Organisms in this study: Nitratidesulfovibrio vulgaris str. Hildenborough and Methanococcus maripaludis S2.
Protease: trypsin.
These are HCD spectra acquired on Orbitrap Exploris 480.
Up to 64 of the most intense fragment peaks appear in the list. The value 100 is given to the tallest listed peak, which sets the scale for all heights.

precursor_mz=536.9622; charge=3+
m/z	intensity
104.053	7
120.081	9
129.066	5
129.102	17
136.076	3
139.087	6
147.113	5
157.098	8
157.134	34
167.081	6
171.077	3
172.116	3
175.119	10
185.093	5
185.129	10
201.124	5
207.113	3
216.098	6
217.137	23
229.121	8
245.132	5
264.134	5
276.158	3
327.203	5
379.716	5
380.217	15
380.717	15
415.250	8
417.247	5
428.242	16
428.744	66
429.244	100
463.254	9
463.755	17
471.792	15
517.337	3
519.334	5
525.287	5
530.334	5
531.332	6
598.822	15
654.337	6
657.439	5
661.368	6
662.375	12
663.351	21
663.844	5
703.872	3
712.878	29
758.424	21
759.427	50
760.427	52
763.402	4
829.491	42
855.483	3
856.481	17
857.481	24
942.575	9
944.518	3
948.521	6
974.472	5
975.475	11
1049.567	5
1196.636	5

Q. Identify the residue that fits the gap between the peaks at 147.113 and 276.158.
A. Observed 129.045, residue mass 129.043, matched to glutamate (E).

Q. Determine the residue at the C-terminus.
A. K (lysine).

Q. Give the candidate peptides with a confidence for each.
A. AIVEFTGKMDLKEK (near certain)

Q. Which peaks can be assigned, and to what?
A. 147.113 -> y1, 276.158 -> y2, 517.337 -> y4, 763.402 -> y6, 948.521 -> y8, 1049.567 -> y9, 525.287 -> y9²⁺, 1196.636 -> y10, 598.822 -> y10²⁺, 712.878 -> y12²⁺, 185.129 -> b2, 129.102 -> y1-H2O, 654.337 -> y11-H2O²⁺, 703.872 -> y12-H2O²⁺, 157.134 -> a2, 104.053 -> imm M, 120.081 -> imm F

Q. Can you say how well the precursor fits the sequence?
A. Error +3.4 ppm vs. calculated m/z 536.9604.